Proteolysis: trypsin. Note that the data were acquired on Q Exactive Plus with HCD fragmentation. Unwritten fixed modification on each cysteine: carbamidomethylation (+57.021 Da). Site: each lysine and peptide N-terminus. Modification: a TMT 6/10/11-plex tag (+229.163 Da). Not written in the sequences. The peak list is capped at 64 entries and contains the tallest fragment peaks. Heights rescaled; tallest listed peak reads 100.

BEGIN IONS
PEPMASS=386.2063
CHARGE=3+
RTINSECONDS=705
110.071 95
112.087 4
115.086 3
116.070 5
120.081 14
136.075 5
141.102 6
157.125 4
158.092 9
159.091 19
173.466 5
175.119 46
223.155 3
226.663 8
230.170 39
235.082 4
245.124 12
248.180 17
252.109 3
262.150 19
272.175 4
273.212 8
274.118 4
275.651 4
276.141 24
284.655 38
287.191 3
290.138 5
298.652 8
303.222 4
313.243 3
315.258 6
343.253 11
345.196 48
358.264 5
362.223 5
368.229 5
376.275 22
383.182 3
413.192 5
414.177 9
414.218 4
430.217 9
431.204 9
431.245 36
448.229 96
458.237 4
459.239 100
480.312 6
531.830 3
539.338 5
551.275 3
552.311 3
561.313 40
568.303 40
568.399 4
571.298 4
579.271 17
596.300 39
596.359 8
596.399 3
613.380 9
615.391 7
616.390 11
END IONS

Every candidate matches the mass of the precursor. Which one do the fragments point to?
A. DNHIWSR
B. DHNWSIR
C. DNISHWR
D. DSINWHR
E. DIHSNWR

Choose A, DNHIWSR. Series b and y, matched ions: 8 for A, 5 for B, 3 for C, 2 for D and 2 for E.

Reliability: almost certain
Assignments:
imm. H 110.071
imm. R-NH3 112.087
y1-NH3 158.092
imm. W 159.091
y1 175.119
tag ion 230.170
y2-NH3 245.124
internal-NH 252.109
y2 262.150
internal-WS 274.118
b3-NH3^2 290.138
b3^2 298.652
b1 345.196
y3-H2O 430.217
y3-NH3 431.204
a2 431.245
y3 448.229
b2 459.239
internal-NHIW 551.275
y4 561.313
a3 568.303
b3-NH3 579.271
b3 596.300